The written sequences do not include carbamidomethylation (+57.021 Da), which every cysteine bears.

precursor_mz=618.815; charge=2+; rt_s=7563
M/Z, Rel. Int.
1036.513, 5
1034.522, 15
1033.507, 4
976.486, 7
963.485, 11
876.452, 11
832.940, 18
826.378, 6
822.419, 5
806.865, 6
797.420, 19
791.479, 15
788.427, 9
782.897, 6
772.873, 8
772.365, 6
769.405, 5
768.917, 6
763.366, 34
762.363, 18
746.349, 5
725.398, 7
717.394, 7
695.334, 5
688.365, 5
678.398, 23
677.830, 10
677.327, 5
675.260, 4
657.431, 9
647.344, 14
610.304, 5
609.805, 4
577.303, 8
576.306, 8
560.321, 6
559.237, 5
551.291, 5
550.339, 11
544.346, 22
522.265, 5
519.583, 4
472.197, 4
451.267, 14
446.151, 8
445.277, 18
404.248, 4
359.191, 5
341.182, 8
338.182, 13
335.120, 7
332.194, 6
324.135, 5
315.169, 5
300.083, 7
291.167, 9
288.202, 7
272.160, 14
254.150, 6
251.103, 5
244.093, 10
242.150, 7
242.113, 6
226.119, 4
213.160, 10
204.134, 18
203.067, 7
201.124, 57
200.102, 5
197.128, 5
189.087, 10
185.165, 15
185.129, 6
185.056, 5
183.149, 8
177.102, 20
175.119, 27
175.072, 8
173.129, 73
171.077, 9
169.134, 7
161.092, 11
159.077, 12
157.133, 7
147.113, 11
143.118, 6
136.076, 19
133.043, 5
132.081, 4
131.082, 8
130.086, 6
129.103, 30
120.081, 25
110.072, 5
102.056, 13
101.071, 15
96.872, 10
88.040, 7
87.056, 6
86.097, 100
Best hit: DSDQLQVIYR
Conf.: 99%
Modifications: none | Chemical formula: C53H85N15O19 | Share of listed intensity explained: 25% | Neutral mass: 1235.615 Da
Identified fragments: 86.097 imm L/I; 175.119 y1+; 678.398 y5+; 136.076 imm Y; 101.071 imm Q; 791.479 y6+; 451.267 y3+; 338.182 y2+; 550.339 y4+; 446.151 b4+; 175.072 a2+; 203.067 b2+; 300.083 b3-H2O+; 88.040 a1+; 185.056 b2-H2O+; 610.304 precursor-NH3++; 559.237 b5+; 609.805 precursor-H2O++

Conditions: Sample details: organism: Synechococcus; treatment: cyanophage infection. For digestion, trypsin was used. Tandem mass spectra were obtained on Q Exactive by means of HCD fragmentation.